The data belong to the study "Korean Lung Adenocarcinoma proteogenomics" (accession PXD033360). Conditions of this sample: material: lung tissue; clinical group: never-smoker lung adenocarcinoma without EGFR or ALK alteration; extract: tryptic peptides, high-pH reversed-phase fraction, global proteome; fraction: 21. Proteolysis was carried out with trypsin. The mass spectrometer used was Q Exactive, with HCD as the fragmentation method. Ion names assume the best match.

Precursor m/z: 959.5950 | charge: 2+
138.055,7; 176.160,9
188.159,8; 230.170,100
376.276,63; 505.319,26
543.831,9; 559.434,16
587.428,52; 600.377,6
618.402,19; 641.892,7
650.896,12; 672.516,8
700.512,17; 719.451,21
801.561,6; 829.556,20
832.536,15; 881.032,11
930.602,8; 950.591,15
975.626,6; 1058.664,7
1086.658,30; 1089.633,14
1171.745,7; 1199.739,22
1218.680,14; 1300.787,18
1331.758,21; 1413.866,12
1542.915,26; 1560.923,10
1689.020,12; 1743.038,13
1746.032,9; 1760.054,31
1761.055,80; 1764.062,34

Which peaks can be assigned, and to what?
376.276 (y(1) +K[+229.1629]), 505.319 (y(2) +E), 618.402 (y(3) +L), 719.451 (y(4) +T), 832.536 (y(5) +L), 1089.633 (y(7) +EQ), 1218.680 (y(8) +E), 1331.758 (y(9) +I), 587.428 (b(1) +[+229.1629]-K[+229.1629]), 700.512 (b(2) +I), 829.556 (b(3) +E), 1086.658 (b(5) +EQ), 543.831 (b(5)++), 1199.739 (b(6) +L), 600.377 (b(6)++), 1300.787 (b(7) +T), 650.896 (b(7)++), 1413.866 (b(8) +L), 1542.915 (b(9) +E), 641.892 (b(7)-H2O++), 559.434 (a(1)), 672.516 (a(2)), 801.561 (a(3)), 1058.664 (a(5)), 1171.745 (a(6)), 950.591 (precursor-H2O++), 230.170 (whole tag)

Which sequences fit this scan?
[+229.1629]-K[+229.1629]IEEQLTLEK[+229.1629]
Chance of being right: 99%

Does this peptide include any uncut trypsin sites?
1 skipped, after K1.